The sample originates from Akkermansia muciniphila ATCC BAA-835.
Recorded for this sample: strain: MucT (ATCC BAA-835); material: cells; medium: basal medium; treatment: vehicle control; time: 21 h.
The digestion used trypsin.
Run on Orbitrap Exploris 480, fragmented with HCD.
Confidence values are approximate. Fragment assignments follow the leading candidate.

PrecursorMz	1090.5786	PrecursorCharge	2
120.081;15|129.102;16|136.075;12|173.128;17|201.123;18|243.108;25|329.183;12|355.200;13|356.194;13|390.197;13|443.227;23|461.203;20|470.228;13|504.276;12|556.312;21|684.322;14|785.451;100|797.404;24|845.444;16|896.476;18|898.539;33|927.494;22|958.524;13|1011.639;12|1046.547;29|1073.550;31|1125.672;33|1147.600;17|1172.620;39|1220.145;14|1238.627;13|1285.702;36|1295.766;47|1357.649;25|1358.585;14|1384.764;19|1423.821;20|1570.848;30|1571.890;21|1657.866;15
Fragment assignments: y_7 (785.451); y_12 (1295.766); y_8 (898.539); y_10 (1125.672); b_4-H2O (461.203); y_13 (1423.821); a_2 (201.123); imm(F) (120.081); y_9 (1011.639); y_4 (504.276); imm(Y) (136.075)
Rank 1: EVSYMFQGLNLLPLATVER 0.90
Mods: none | Molecular formula: C99H158N24O29S | Calculated monoisotopic mass: 2179.1347 Da | Matched intensity: 36% | Backbone bonds with an ion: 7 of 18 | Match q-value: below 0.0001 | Organism: Akkermansia muciniphila | Stretches of unproven order: E1-F6, G8-L9, P13-A15, T16-R19
Apparently also in the isolation window: IVDPVSGEVIVDINDLINEK [z=2] - y_3 (390.197); b_8 (797.404); b_9 (896.476); y_8 (958.524); y_9 (1073.550); y_10 (1172.620); y_11 (1285.702); y_12 (1384.764); y_15 (1657.866)